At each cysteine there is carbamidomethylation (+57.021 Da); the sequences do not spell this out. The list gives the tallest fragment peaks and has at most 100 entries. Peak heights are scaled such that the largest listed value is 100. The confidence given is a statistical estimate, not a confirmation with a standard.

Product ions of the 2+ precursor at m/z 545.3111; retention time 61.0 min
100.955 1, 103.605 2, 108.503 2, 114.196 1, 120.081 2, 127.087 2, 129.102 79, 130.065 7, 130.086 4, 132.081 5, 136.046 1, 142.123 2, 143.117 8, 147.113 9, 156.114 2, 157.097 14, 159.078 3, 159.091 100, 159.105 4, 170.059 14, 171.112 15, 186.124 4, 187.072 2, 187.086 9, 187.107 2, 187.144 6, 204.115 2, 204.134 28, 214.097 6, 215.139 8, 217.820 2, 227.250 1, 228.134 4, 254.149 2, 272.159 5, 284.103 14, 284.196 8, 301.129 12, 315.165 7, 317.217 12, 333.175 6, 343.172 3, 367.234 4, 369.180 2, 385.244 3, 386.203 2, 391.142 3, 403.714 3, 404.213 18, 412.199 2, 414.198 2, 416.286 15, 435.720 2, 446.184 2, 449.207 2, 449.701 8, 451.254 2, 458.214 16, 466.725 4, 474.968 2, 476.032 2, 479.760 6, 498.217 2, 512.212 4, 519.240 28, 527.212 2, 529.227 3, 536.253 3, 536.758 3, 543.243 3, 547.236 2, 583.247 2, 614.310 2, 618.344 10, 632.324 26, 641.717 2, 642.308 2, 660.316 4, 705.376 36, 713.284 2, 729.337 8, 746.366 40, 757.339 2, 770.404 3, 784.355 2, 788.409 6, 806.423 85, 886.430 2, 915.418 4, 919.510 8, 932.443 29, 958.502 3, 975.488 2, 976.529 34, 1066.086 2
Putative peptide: LGITSSDVGIK
Confidence: 90%
Alternatives: LGITSSDVIGK (10%)
The peaks leave doubt about the order of one residue pair.
Monoisotopic mass: 1088.6077 Da
Precursor mass error: -0.1 ppm
Intensity explained: 40%
Measured neutral mass: 1088.608 Da
Assignments under the best match:
- y8, 806.423
- y1-18, 129.102
- y7, 705.376
- y10, 976.529
- b2, 171.112
- y4, 416.286
- y3, 317.217
- y6, 618.344
- y1, 147.113
- y9, 919.510
- a2, 143.117
- b3, 284.196
- y10-18^2, 479.760
- y8-18, 788.409
- GIT internal, 272.159
- y1-17, 130.086
- b4-18, 367.234
- y8^2, 403.714
- TSSD internal, 391.142
- b4, 385.244
- GIT-18 internal, 254.149
- y9-18^2, 451.254
Likely also present: GVWNLDAEGK, charge 2, m/z 544.77; its peaks: b2 157.097, y2 204.134, y3 333.175, y4 404.213, y5 519.240, y6 632.324, y7 746.366, y8 932.443

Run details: The sample is from Marchantia polymorpha. Proteolytic enzyme: trypsin. The fragmentation method was HCD, and the measurements were made on Q Exactive Plus.